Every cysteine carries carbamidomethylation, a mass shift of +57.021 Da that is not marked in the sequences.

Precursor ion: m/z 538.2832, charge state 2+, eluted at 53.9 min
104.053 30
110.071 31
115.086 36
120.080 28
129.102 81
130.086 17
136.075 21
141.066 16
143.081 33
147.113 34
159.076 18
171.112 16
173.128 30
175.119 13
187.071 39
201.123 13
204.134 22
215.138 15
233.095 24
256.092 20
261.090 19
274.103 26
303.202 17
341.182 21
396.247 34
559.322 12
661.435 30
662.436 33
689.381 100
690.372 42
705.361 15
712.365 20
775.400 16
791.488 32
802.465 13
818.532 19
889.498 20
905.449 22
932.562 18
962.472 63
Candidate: ADSIGSIEVGK
Assignment confidence: very strong, 99%
Mods: none
Formula: C45H78N12O18
Calculated monoisotopic mass: 1074.5557 Da
Cleavages seen: 6 of 10
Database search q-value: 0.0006
Species: Bacteroides intestinalis
Order not fixed by the main ion series: A1-D2, G5-E8
Assignments:
104.053 30 ?
110.071 31 ?
115.086 36 ?
120.080 28 ?
129.102 81 y(1)-H2O
130.086 17 y(1)-NH3
136.075 21 ?
141.066 16 ?
143.081 33 ?
147.113 34 y(1)
159.076 18 a(2)
171.112 16 ?
173.128 30 ?
175.119 13 ?
187.071 39 b(2)
201.123 13 ?
204.134 22 y(2)
215.138 15 ?
233.095 24 ?
256.092 20 b(3)-H2O
261.090 19 ?
274.103 26 b(3)
303.202 17 y(3)
341.182 21 ?
396.247 34 ?
559.322 12 ?
661.435 30 ?
662.436 33 ?
689.381 100 y(7)
690.372 42 ?
705.361 15 ?
712.365 20 ?
775.400 16 ?
791.488 32 ?
802.465 13 y(8)
818.532 19 ?
889.498 20 y(9)
905.449 22 ?
932.562 18 ?
962.472 63 ?

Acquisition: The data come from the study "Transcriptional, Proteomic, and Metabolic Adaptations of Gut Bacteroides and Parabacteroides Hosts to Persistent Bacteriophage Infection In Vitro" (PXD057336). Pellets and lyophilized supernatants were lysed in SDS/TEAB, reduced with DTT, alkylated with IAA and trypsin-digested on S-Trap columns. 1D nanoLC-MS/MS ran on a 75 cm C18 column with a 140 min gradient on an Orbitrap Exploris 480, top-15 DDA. Cleavage enzyme: trypsin. Mass spectrometer: Orbitrap Exploris 480. Fragmentation method: HCD.